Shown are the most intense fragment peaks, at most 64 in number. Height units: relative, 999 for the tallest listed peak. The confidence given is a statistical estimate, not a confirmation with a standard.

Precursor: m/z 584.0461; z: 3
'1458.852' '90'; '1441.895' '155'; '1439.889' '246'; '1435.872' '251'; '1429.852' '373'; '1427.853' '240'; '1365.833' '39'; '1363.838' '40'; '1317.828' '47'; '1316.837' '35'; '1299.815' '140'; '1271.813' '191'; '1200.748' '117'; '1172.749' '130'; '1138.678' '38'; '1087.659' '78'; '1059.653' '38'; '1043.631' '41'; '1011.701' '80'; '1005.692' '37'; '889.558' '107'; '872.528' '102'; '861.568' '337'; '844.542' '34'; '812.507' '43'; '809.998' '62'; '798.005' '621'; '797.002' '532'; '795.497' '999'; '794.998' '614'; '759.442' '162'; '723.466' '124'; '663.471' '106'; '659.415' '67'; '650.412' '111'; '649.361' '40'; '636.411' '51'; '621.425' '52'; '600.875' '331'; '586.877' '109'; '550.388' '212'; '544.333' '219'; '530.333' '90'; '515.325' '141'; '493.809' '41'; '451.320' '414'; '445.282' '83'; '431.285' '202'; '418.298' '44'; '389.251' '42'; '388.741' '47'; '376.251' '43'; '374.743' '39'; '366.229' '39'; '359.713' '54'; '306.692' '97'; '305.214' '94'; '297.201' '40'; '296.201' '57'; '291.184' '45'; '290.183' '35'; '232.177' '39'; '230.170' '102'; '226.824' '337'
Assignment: [+304.2071]-ARPFLPTLVK[+304.2071] (99%)
Molecular formula: C71[13C]14H142N16[15N]4O18 | Theoretical neutral mass: 1749.1162 Da | Precursor error: +0.2 ppm | Bonds covered: 7 of 9 | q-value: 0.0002 | Source protein: 6-carboxy-5,6,7,8-tetrahydropterin synthase (ygcM, Q6MLY9) | Location: 110-119 | Residues whose order the peaks leave open: R2-F4
What each peak is: 451.320 (y1+), 861.568 (y5+), 600.875 (b8++), 544.333 (b7++), 550.388 (y2+), 431.285 (y5++), 1271.813 (a9+), 759.442 (b4-NH3+), 515.325 (b2-NH3+), 1299.815 (b9+), 1172.749 (a8+), 1200.748 (b8+), 650.412 (b9++), 889.558 (b5+), 663.471 (y3+), 872.528 (b5-NH3+), 306.692 (b3-NH3++), 305.214 (cleaved tag), 445.282 (b5++), 1087.659 (b7+), 388.741 (b4++), 376.251 (b1+), 493.809 (b6++), 844.542 (y5-NH3+)

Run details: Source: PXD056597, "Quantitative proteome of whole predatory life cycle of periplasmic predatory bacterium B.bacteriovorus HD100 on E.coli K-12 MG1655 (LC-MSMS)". The biological source of the sample is Bdellovibrio bacteriovorus HD100. Protein cleavage by trypsin. Spectrometer: Orbitrap Fusion Lumos.